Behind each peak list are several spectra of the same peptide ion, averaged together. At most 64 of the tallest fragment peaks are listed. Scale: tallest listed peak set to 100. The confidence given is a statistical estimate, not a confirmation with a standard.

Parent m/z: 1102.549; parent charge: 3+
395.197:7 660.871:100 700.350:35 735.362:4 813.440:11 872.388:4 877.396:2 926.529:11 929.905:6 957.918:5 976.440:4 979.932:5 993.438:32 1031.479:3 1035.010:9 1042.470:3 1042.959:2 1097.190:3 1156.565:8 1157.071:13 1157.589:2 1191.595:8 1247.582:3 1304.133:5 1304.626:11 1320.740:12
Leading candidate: SGHIPGSVC(cam)VPFPEMFDGAPPSLLLPADELR
Reliability: high
Alternatives: -
Mods: carbamidomethylation on C9
Monoisotopic mass: 3304.6261 Da
Share of listed intensity explained: 80%
Cleavages seen: 8 of 30
Residues whose order the peaks leave open: S1-I4, P5-V8, C9-V10, P11-G18, P20-L23, P26-R31
Peaks accounted for: 395.197 b(4); 660.871 y(12)++; 700.350 y(6); 735.362 b(8); 813.440 y(7); 877.396 b(9)-H2O; 926.529 y(8); 957.918 b(18)++; 976.440 b(10)-H2O; 993.438 b(19)++; 1156.565 y(21)++; 1157.071 y(21)++ 13C; 1157.589 y(21)++ 13C2; 1320.740 y(12)

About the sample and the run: Species of origin: Zea mays. Fragmented by CID.